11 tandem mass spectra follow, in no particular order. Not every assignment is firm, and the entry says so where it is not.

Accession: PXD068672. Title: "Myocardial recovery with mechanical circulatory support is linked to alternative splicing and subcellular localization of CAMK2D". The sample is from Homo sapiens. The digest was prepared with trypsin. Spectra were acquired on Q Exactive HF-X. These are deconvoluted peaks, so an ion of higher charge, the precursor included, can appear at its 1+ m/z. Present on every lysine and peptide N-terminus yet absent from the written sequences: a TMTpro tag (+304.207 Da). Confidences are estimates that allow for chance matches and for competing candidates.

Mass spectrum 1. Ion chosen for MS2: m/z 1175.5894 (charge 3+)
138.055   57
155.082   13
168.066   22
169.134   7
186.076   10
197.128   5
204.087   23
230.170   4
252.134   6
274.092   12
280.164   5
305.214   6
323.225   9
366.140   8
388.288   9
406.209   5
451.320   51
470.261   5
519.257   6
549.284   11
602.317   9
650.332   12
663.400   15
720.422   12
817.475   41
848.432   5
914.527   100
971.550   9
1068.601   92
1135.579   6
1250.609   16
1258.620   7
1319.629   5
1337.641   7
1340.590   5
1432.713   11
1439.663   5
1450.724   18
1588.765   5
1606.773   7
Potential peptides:
1. EDTPTSSLDSLSS(ph)PSPVTTAVPGPPGPDK [40%]
2. EDTPTSSLDSLSSPS(ph)PVTTAVPGPPGPDK [35%]
3. EDTPTSSLDSLS(ph)SPSPVTTAVPGPPGPDK [5%]
4. EDTPTSSLDSLSSPSPVTT(ph)AVPGPPGPDK [5%]
The fragments leave the site open.
Observed mass: 3523.746 Da
Peak identities for the first candidate:
138.055   57 "?"
155.082   13 "PG internal"
168.066   22 "?"
169.134   7 "PV-CO internal"
186.076   10 "?"
197.128   5 "PV internal"
204.087   23 "?"
230.170   4 "?"
252.134   6 "PGP internal"
274.092   12 "?"
280.164   5 "?"
305.214   6 "intact tag"
323.225   9 "?"
366.140   8 "?"
388.288   9 "?"
406.209   5 "PGPPG internal"
451.320   51 "y1"
470.261   5 "PVTTA internal"
519.257   6 "?"
549.284   11 "b2"
602.317   9 "?"
650.332   12 "b3"
663.400   15 "y3"
720.422   12 "y4"
817.475   41 "y5"
848.432   5 "b5"
914.527   100 "y6"
971.550   9 "y7"
1068.601   92 "y8"
1135.579   6 "b8"
1250.609   16 "b9"
1258.620   7 "?"
1319.629   5 "b10-H2O"
1337.641   7 "b10"
1340.590   5 "?"
1432.713   11 "b11-H2O"
1439.663   5 "?"
1450.724   18 "b11"
1588.765   5 "?"
1606.773   7 "b13-H3PO4"

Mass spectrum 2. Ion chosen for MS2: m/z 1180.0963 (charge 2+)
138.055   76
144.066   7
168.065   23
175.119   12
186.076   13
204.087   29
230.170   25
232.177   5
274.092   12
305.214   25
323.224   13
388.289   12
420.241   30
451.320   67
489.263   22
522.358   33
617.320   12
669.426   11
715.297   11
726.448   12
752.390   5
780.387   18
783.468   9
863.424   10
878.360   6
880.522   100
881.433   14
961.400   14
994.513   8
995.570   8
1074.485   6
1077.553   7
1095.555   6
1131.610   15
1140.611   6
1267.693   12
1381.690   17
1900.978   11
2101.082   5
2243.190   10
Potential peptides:
1. DS(ph)GAYTLTATNPGGFAK [99%]
Formula: C89[13C]14H162N21[15N]4O35P | Observed mass: 2358.178 Da
Peak identities:
138.055   76 "?"
144.066   7 "?"
168.065   23 "?"
175.119   12 "?"
186.076   13 "?"
204.087   29 "?"
230.170   25 "?"
232.177   5 "?"
274.092   12 "?"
305.214   25 "intact tag"
323.224   13 "?"
388.289   12 "?"
420.241   30 "b1"
451.320   67 "y1"
489.263   22 "b2-H3PO4"
522.358   33 "y2"
617.320   12 "b4-H3PO4"
669.426   11 "y3"
715.297   11 "b4"
726.448   12 "y4"
752.390   5 "?"
780.387   18 "b5-H3PO4"
783.468   9 "y5"
863.424   10 "?"
878.360   6 "b5"
880.522   100 "y6"
881.433   14 "b6-H3PO4"
961.400   14 "b6-H2O"
994.513   8 "b7-H3PO4"
995.570   8 "?"
1074.485   6 "b7-H2O"
1077.553   7 "?"
1095.555   6 "b8-H3PO4"
1131.610   15 "?"
1140.611   6 "?"
1267.693   12 "y10"
1381.690   17 "b11-H3PO4"
1900.978   11 "?"
2101.082   5 "?"
2243.190   10 "?"

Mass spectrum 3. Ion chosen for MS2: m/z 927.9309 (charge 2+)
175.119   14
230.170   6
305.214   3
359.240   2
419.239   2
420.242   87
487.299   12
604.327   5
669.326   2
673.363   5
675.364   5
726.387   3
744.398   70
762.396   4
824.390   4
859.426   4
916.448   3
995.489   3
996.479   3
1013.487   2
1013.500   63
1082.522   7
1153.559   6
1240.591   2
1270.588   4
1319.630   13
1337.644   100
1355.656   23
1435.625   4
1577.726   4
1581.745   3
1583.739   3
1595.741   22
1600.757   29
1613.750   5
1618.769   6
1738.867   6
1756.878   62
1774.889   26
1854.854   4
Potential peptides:
1. DPSAS(ph)PGDAGEQAIR [99%]
Formula: C67[13C]7H121N20[15N]2O31P | Observed mass: 1853.847 Da
Peak identities:
175.119   14 "y1"
230.170   6 "?"
305.214   3 "intact tag"
359.240   2 "y3"
419.239   2 "?"
420.242   87 "b1"
487.299   12 "y4"
604.327   5 "b3"
669.326   2 "y14-H3PO4(2+)"
673.363   5 "y6"
675.364   5 "b4"
726.387   3 "y7-H2O"
744.398   70 "y7"
762.396   4 "?"
824.390   4 "?"
859.426   4 "y8"
916.448   3 "y9"
995.489   3 "y10-H2O"
996.479   3 "y10-NH3"
1013.487   2 "b8-H3PO4"
1013.500   63 "y10"
1082.522   7 "y11-H3PO4"
1153.559   6 "y12-H3PO4"
1240.591   2 "y13-H3PO4"
1270.588   4 "b11-H3PO4"
1319.630   13 "?"
1337.644   100 "y14-H3PO4"
1355.656   23 "?"
1435.625   4 "y14"
1577.726   4 "?"
1581.745   3 "?"
1583.739   3 "?"
1595.741   22 "?"
1600.757   29 "?"
1613.750   5 "?"
1618.769   6 "?"
1738.867   6 "?"
1756.878   62 "?"
1774.889   26 "?"
1854.854   4 "p"

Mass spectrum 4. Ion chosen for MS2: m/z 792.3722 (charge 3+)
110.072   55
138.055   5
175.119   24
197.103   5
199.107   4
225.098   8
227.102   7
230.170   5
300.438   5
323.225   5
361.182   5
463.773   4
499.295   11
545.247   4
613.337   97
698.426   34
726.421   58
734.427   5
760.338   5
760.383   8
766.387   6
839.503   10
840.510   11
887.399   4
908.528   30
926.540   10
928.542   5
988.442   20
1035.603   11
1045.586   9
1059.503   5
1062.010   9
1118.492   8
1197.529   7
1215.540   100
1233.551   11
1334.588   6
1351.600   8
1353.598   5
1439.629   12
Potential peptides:
1. GHNILSHPETQSQNS(ph)ADR [55%]
2. GHNILSHPETQS(ph)QNSADR [40%]
The fragments leave the site open.
Observed mass: 2374.095 Da
Peak identities for the first candidate:
110.072   55 "imm H"
138.055   5 "?"
175.119   24 "y1"
197.103   5 "SH-CO internal"
199.107   4 "PE-CO internal"
225.098   8 "SH internal"
227.102   7 "PE internal"
230.170   5 "?"
300.438   5 "?"
323.225   5 "?"
361.182   5 "y3"
463.773   4 "b6(2+)"
499.295   11 "b2"
545.247   4 "?"
613.337   97 "b3"
698.426   34 "a4"
726.421   58 "b4"
734.427   5 "?"
760.338   5 "?"
760.383   8 "?"
766.387   6 "?"
839.503   10 "b5"
840.510   11 "?"
887.399   4 "y8-H3PO4"
908.528   30 "b6-H2O"
926.540   10 "b6"
928.542   5 "?"
988.442   20 "y9-H3PO4"
1035.603   11 "?"
1045.586   9 "b7-H2O"
1059.503   5 "?"
1062.010   9 "?"
1118.492   8 "?"
1197.529   7 "?"
1215.540   100 "?"
1233.551   11 "?"
1334.588   6 "?"
1351.600   8 "y12-H3PO4"
1353.598   5 "?"
1439.629   12 "?"

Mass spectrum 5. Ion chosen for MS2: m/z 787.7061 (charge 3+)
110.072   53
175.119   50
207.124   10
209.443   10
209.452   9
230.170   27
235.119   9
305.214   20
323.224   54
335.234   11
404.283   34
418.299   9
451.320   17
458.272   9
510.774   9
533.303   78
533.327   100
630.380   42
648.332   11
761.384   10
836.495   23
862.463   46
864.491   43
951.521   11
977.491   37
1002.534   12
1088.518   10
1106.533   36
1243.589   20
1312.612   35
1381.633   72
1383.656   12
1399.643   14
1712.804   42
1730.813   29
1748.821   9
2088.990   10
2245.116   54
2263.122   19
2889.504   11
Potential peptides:
1. VEPPHSS(ph)HEDLTDGLSTR [98%]
Formula: C90[13C]7H155N26[15N]2O38P | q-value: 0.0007 | Observed mass: 2360.096 Da
Peak identities:
110.072   53 "imm H"
175.119   50 "y1"
207.124   10 "PH-CO internal"
209.443   10 "?"
209.452   9 "?"
230.170   27 "?"
235.119   9 "PH internal"
305.214   20 "intact tag"
323.224   54 "?"
335.234   11 "?"
404.283   34 "b1"
418.299   9 "?"
451.320   17 "?"
458.272   9 "y4-H2O"
510.774   9 "b7-H3PO4(2+)"
533.303   78 "y5"
533.327   100 "b2"
630.380   42 "b3"
648.332   11 "y6"
761.384   10 "?"
836.495   23 "a5"
862.463   46 "y8"
864.491   43 "b5"
951.521   11 "b6"
977.491   37 "y9"
1002.534   12 "?"
1088.518   10 "y10-H2O"
1106.533   36 "y10"
1243.589   20 "y11"
1312.612   35 "y12-H3PO4"
1381.633   72 "?"
1383.656   12 "?"
1399.643   14 "y13-H3PO4"
1712.804   42 "?"
1730.813   29 "?"
1748.821   9 "?"
2088.990   10 "?"
2245.116   54 "?"
2263.122   19 "?"
2889.504   11 "?"

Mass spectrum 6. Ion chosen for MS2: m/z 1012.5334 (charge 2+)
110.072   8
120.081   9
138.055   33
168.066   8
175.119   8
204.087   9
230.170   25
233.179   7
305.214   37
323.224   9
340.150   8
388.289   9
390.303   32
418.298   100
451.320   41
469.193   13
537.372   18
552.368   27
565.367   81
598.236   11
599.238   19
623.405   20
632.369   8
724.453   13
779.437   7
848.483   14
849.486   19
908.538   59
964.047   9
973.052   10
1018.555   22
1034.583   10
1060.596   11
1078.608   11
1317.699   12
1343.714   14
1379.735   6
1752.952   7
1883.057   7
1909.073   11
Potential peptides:
1. LFPADTS(ph)PSTATK [80%]
2. LFPADT(ph)SPSTATK [15%]
The fragments leave the site open.
Observed mass: 2023.052 Da
Peak identities for the first candidate:
110.072   8 "?"
120.081   9 "imm F"
138.055   33 "?"
168.066   8 "?"
175.119   8 "?"
204.087   9 "?"
230.170   25 "?"
233.179   7 "?"
305.214   37 "intact tag"
323.224   9 "?"
340.150   8 "?"
388.289   9 "?"
390.303   32 "a1"
418.298   100 "b1"
451.320   41 "y1"
469.193   13 "?"
537.372   18 "a2"
552.368   27 "y2"
565.367   81 "b2"
598.236   11 "?"
599.238   19 "?"
623.405   20 "y3"
632.369   8 "?"
724.453   13 "y4"
779.437   7 "?"
848.483   14 "b5"
849.486   19 "?"
908.538   59 "y6"
964.047   9 "?"
973.052   10 "?"
1018.555   22 "b7-H3PO4"
1034.583   10 "?"
1060.596   11 "?"
1078.608   11 "y8-H3PO4"
1317.699   12 "?"
1343.714   14 "?"
1379.735   6 "?"
1752.952   7 "?"
1883.057   7 "?"
1909.073   11 "?"

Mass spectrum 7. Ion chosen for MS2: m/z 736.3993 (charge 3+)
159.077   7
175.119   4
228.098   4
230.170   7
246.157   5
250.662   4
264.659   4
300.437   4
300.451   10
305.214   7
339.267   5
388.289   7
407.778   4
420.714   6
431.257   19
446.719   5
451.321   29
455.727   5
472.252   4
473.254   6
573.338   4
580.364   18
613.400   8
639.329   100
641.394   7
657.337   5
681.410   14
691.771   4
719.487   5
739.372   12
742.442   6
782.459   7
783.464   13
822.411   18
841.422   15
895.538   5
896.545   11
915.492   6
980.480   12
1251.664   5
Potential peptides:
1. GS(ph)PLTSASQVLTTEK [99%]
Formula: C80[13C]14H162N19[15N]4O34P | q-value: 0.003 | Observed mass: 2206.176 Da
Peak identities:
159.077   7 "?"
175.119   4 "?"
228.098   4 "?"
230.170   7 "?"
246.157   5 "?"
250.662   4 "?"
264.659   4 "?"
300.437   4 "?"
300.451   10 "?"
305.214   7 "intact tag"
339.267   5 "?"
388.289   7 "?"
407.778   4 "?"
420.714   6 "?"
431.257   19 "b2-H3PO4"
446.719   5 "?"
451.321   29 "y1"
455.727   5 "?"
472.252   4 "?"
473.254   6 "?"
573.338   4 "?"
580.364   18 "y2"
613.400   8 "?"
639.329   100 "?"
641.394   7 "b4-H3PO4"
657.337   5 "?"
681.410   14 "y3"
691.771   4 "?"
719.487   5 "?"
739.372   12 "b4"
742.442   6 "b5-H3PO4"
782.459   7 "y4"
783.464   13 "?"
822.411   18 "b5-H2O"
841.422   15 "?"
895.538   5 "y5"
896.545   11 "?"
915.492   6 "?"
980.480   12 "b7-H2O"
1251.664   5 "?"

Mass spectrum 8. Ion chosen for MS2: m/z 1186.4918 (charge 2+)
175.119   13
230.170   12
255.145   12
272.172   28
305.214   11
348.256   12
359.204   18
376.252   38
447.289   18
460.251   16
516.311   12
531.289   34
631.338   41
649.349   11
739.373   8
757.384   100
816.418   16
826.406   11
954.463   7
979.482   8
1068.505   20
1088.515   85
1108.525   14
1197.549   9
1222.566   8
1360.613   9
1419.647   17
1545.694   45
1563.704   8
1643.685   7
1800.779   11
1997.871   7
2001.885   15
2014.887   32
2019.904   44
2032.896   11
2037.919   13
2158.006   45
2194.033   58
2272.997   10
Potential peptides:
1. AAS(ph)DGQYENQS(ph)PEATSPR [99%]
Formula: C85[13C]7H145N25[15N]2O42P2 | Observed mass: 2370.969 Da
Peak identities:
175.119   13 "y1"
230.170   12 "?"
255.145   12 "y2-NH3"
272.172   28 "y2"
305.214   11 "intact tag"
348.256   12 "a1"
359.204   18 "y3"
376.252   38 "b1"
447.289   18 "b2"
460.251   16 "y4"
516.311   12 "b3-H3PO4"
531.289   34 "y5"
631.338   41 "b4-H3PO4"
649.349   11 "?"
739.373   8 "y7-H2O"
757.384   100 "y7"
816.418   16 "b6-H3PO4"
826.406   11 "y8-H3PO4"
954.463   7 "y9-H3PO4"
979.482   8 "b7-H3PO4"
1068.505   20 "y10-H3PO4"
1088.515   85 "?"
1108.525   14 "b8-H3PO4"
1197.549   9 "y11-H3PO4"
1222.566   8 "b9-H3PO4"
1360.613   9 "y12-H3PO4"
1419.647   17 "?"
1545.694   45 "y14-H3PO4"
1563.704   8 "?"
1643.685   7 "y14"
1800.779   11 "?"
1997.871   7 "?"
2001.885   15 "?"
2014.887   32 "?"
2019.904   44 "?"
2032.896   11 "?"
2037.919   13 "?"
2158.006   45 "?"
2194.033   58 "?"
2272.997   10 "?"

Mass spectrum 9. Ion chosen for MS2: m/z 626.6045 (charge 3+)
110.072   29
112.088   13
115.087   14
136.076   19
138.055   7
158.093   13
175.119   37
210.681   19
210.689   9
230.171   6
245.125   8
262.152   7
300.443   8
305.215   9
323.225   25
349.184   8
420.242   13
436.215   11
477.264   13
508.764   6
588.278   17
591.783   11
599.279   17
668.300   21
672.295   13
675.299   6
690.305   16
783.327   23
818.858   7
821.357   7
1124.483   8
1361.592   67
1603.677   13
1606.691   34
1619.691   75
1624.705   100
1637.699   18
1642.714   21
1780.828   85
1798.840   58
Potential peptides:
1. DGYGGSRDS(ph)YSSSR [95%]
Formula: C67[13C]7H114N21[15N]2O32P | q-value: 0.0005 | Observed mass: 1876.792 Da
Peak identities:
110.072   29 "?"
112.088   13 "imm R-NH3"
115.087   14 "?"
136.076   19 "imm Y"
138.055   7 "?"
158.093   13 "y1-NH3"
175.119   37 "y1"
210.681   19 "?"
210.689   9 "?"
230.171   6 "?"
245.125   8 "y2-NH3"
262.152   7 "y2"
300.443   8 "?"
305.215   9 "intact tag"
323.225   25 "?"
349.184   8 "y3"
420.242   13 "b1"
436.215   11 "y4"
477.264   13 "b2"
508.764   6 "?"
588.278   17 "?"
591.783   11 "?"
599.279   17 "y5"
668.300   21 "y6-H3PO4"
672.295   13 "?"
675.299   6 "?"
690.305   16 "?"
783.327   23 "y7-H3PO4"
818.858   7 "?"
821.357   7 "?"
1124.483   8 "?"
1361.592   67 "?"
1603.677   13 "?"
1606.691   34 "?"
1619.691   75 "?"
1624.705   100 "?"
1637.699   18 "?"
1642.714   21 "?"
1780.828   85 "?"
1798.840   58 "?"

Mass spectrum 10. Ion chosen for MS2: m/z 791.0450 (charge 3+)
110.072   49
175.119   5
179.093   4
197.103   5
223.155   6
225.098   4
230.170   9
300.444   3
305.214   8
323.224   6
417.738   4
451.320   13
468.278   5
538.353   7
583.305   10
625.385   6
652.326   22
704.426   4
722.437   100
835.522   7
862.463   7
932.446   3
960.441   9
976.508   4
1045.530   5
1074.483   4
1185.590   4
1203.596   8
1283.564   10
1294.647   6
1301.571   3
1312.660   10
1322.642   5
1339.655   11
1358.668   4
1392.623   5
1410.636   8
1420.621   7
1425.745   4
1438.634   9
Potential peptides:
1. YDS(ph)PINS(ph)ASHIPSSK [50%]
2. YDS(ph)PINSAS(ph)HIPSSK [45%]
The fragments leave the site open.
Observed mass: 2370.113 Da
Peak identities for the first candidate:
110.072   49 "imm H"
175.119   5 "?"
179.093   4 "?"
197.103   5 "SH-CO internal"
223.155   6 "?"
225.098   4 "SH internal"
230.170   9 "?"
300.444   3 "?"
305.214   8 "intact tag"
323.224   6 "?"
417.738   4 "?"
451.320   13 "y1"
468.278   5 "b1"
538.353   7 "y2"
583.305   10 "b2"
625.385   6 "y3"
652.326   22 "b3-H3PO4"
704.426   4 "y4-H2O"
722.437   100 "y4"
835.522   7 "y5"
862.463   7 "b5-H3PO4"
932.446   3 "a5"
960.441   9 "b5"
976.508   4 "b6-H3PO4"
1045.530   5 "?"
1074.483   4 "b6"
1185.590   4 "?"
1203.596   8 "?"
1283.564   10 "?"
1294.647   6 "?"
1301.571   3 "b9-H3PO4"
1312.660   10 "?"
1322.642   5 "?"
1339.655   11 "?"
1358.668   4 "?"
1392.623   5 "?"
1410.636   8 "?"
1420.621   7 "?"
1425.745   4 "?"
1438.634   9 "b10-H3PO4"

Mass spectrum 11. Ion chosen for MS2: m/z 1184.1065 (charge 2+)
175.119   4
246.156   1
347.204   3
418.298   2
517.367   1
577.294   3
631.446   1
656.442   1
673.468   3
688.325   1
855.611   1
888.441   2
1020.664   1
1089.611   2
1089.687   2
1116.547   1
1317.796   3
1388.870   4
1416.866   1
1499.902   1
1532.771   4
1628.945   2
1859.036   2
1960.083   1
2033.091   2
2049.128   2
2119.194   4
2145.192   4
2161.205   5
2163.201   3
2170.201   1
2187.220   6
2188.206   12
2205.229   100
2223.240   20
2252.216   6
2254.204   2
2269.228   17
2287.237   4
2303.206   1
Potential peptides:
1. LVRPLHS(ph)VEVM(ox)ETETAR [90%]
Formula: C92[13C]7H169N26[15N]2O34PS | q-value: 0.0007 | Observed mass: 2366.198 Da
Peak identities:
175.119   4 "y1"
246.156   1 "y2"
347.204   3 "y3"
418.298   2 "b1"
517.367   1 "b2"
577.294   3 "y5"
631.446   1 "?"
656.442   1 "b3-NH3"
673.468   3 "b3"
688.325   1 "y6-H2O"
855.611   1 "?"
888.441   2 "y8-CH4SO"
1020.664   1 "b6"
1089.611   2 "?"
1089.687   2 "b7-H3PO4"
1116.547   1 "y10-CH4SO"
1317.796   3 "b9-H3PO4"
1388.870   4 "?"
1416.866   1 "b10-H3PO4"
1499.902   1 "?"
1532.771   4 "?"
1628.945   2 "?"
1859.036   2 "?"
1960.083   1 "?"
2033.091   2 "?"
2049.128   2 "?"
2119.194   4 "?"
2145.192   4 "?"
2161.205   5 "?"
2163.201   3 "?"
2170.201   1 "?"
2187.220   6 "?"
2188.206   12 "?"
2205.229   100 "?"
2223.240   20 "?"
2252.216   6 "?"
2254.204   2 "?"
2269.228   17 "?"
2287.237   4 "?"
2303.206   1 "?"